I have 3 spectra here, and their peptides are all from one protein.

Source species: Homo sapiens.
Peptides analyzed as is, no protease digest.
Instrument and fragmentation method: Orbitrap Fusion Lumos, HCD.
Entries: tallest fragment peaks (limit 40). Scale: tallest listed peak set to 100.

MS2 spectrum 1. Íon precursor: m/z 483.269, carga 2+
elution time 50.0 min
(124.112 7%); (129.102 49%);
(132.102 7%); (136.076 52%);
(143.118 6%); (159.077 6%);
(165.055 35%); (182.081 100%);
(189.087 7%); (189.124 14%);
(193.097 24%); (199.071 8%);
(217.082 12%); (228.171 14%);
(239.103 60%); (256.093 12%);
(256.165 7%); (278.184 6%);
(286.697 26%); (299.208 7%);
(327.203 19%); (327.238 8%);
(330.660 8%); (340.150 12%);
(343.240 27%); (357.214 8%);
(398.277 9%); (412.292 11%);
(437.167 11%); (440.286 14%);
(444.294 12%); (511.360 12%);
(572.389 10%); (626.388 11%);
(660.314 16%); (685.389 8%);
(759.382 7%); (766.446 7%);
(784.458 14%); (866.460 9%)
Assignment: VKVAIDTGY
Confidence: 0.99
Alternative assignments: none
Annotation: y1 = 182.081; y2 = 239.103; imm(Y) = 136.076; b2 = 228.171; b8 = 784.458; internal DT = 217.082; b5 = 511.360; y3 = 340.150; internal KVAI = 412.292; b6 = 626.388; y4-H2O = 437.167; b4 = 398.277; y8 = 866.460; b3 = 327.238; internal DT-H2O = 199.071; internal KVA = 299.208; b8-H2O = 766.446; internal DT-CO = 189.087; internal TG = 159.077

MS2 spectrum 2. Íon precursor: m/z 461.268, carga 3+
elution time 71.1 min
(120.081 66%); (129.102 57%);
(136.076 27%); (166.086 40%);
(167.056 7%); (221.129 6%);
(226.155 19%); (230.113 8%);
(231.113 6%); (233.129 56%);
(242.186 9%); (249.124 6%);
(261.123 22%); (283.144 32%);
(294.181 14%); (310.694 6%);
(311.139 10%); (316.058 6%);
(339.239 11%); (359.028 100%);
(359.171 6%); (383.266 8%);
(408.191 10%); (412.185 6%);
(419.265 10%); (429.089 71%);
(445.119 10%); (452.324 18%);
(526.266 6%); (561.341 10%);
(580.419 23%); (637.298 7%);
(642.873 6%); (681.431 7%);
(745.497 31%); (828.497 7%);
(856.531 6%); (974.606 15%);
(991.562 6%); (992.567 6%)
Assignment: PYFTQPKLLKF
Confidence: 0.99
Alternative assignments: none
Annotation: imm(F) = 120.081; a2 = 233.129; y1 = 166.086; y6 = 745.497; imm(Y) = 136.076; internal PKLLK = 580.419; b2 = 261.123; internal PKLL = 452.324; y8 = 974.606; y2 = 294.181; internal PKL = 339.239; y9^2+ = 561.341; b3 = 408.191; b5 = 637.298; internal YFT = 412.185; y7-NH3 = 856.531; y10^2+ = 642.873

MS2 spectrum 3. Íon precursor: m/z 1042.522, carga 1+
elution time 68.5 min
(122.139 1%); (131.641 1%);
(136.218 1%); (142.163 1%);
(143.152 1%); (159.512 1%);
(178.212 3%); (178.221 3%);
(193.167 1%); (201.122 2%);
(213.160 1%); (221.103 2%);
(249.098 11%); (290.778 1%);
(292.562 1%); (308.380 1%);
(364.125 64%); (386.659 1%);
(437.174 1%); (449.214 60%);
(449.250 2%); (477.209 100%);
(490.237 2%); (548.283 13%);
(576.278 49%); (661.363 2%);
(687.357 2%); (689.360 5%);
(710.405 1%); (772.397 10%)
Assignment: [-17.0265]-QHDIVITAY
Confidence: 0.99
Alternative assignments: none
Annotation: b4 = 477.209; b3 = 364.125; a4 = 449.214; b5 = 576.278; a5 = 548.283; b2 = 249.098; b7-H2O = 772.397; b6 = 689.360; a2 = 221.103; a6 = 661.363; internal IV = 213.160

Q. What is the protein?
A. Aldo-keto reductase family 1 member D1 (AKR1D1, P51857).

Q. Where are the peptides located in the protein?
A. VKVAIDTGY (41-49), PYFTQPKLLKF (198-208), QHDIVITAY (211-219).

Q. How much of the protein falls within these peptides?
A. covered=29; length=326 residues; coverage=9%